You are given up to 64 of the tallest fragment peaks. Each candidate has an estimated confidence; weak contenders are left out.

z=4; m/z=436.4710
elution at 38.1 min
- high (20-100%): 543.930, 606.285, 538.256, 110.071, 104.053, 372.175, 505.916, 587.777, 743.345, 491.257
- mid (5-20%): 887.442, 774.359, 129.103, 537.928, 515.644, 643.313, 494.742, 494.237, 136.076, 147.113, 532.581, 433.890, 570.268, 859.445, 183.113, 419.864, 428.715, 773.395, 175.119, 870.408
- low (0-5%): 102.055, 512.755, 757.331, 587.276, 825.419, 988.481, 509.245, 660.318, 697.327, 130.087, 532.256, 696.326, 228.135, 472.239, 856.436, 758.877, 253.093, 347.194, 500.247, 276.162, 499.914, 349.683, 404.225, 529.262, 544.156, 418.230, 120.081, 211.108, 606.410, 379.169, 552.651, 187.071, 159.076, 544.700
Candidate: INTDRGVMIHDSQTR
Est. probability: 0.99
Runners-up: n/a
Theoretical neutral mass: 1741.8530 Da
Precursor mass error: +1.1 ppm
Share of listed intensity explained: 62%
Bonds covered: 11 of 14
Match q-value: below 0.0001
Peaks accounted for: 104.053 is Imm-M | 110.071 is Imm-H | 175.119 is y(1) | 211.108 is b(2)-NH3 | 228.135 is b(2) | 253.093 is int HD | 372.175 is y(6)++ | 404.225 is y(3) | 428.715 is y(7)++ | 433.890 is y(11)+++ | 472.239 is y(12)+++ | 491.257 is y(4) | 494.237 is y(8)++ | 494.742 is y(8)++ isotope | 505.916 is y(13)+++ | 543.930 is y(14)+++ | 606.285 is y(5) | 743.345 is y(6) | 856.436 is y(7) | 859.445 is a(8) | 870.408 is b(8)-NH3 | 887.442 is b(8)

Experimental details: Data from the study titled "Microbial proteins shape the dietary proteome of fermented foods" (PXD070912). Experimental condition: material: tempeh; extract: SDS lysate, S-Trap tryptic peptides. The digesting enzyme was trypsin. Instrument: Orbitrap Exploris 480; fragmentation: HCD.